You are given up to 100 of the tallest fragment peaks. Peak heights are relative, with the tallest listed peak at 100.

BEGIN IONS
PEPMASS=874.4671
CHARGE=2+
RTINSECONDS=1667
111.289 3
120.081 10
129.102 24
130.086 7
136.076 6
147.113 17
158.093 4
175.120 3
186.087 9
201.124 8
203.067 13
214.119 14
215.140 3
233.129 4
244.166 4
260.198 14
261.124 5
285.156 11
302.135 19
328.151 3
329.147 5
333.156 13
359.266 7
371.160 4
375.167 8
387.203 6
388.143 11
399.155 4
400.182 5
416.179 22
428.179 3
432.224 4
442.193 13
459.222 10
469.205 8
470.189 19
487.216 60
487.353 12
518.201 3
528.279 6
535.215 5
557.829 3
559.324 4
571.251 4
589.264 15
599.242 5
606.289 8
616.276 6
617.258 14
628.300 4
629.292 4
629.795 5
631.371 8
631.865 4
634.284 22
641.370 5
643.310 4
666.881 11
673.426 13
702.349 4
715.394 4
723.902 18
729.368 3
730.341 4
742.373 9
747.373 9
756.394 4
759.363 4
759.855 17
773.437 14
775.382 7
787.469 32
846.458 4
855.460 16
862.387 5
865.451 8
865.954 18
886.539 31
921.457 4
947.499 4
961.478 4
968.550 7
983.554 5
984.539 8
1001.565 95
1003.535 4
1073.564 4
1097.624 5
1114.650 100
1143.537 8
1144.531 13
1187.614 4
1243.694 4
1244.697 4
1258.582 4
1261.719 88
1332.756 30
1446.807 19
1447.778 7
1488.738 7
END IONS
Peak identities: 120.08 -> imm F, 129.10 -> y1-H2O, 130.09 -> y1-NH3, 147.11 -> y1, 158.09 -> internal-NA-CO, 186.09 -> internal-NA, 203.07 -> b2, 214.12 -> internal-VN, 260.20 -> y2, 285.16 -> internal-VNA, 302.14 -> b3, 329.15 -> internal-DVN, 333.16 -> internal-NAF, 359.27 -> y3, 399.16 -> b4-NH3, 400.18 -> internal-DVNA, 416.18 -> b4, 432.22 -> internal-VNAF, 459.22 -> a5, 469.21 -> b5-H2O, 470.19 -> b5-NH3, 487.22 -> b5, 557.83 -> y10++, 606.29 -> a6, 616.28 -> b6-H2O, 617.26 -> b6-NH3, 634.28 -> b6, 666.88 -> y12++, 673.43 -> y6, 715.39 -> y13-NH3++, 723.90 -> y13++, 730.34 -> b7-NH3, 747.37 -> b7, 773.44 -> y14++, 787.47 -> y7, 865.95 -> parent-NH3++, 886.54 -> y8, 983.55 -> y9-H2O, 984.54 -> y9-NH3, 1001.57 -> y9, 1097.62 -> y10-NH3, 1114.65 -> y10, 1244.70 -> y11-NH3, 1261.72 -> y11, 1332.76 -> y12, 1446.81 -> y13, 1488.74 -> b14
Proposed sequence: SDVNAFIDVNGEKVLK
Confidence in the match: very high, 99%
Calculated monoisotopic mass: 1746.9152 Da; Matched intensity: 73%; Bond coverage: 12 of 15; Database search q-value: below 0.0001; Source protein: Glutamyl-tRNA(Gln) amidotransferase subunit A (gatA, Q6LX43); Protein positions: 16-31; Protein's organism: Methanococcus maripaludis; Measured neutral mass: 1746.920 Da; Order not shown by the fragments: S1-D2, G11-K13

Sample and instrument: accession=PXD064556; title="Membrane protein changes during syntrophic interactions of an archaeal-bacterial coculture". Species in the dataset: Nitratidesulfovibrio vulgaris str. Hildenborough and Methanococcus maripaludis S2. Conditions of this sample: treatment: monoculture; material: whole cells; medium: CCMA medium, anaerobic, 37 °C; time: stationary phase. Cleaved with trypsin. Mass spectrometer: Orbitrap Exploris 480. Fragmentation method: HCD.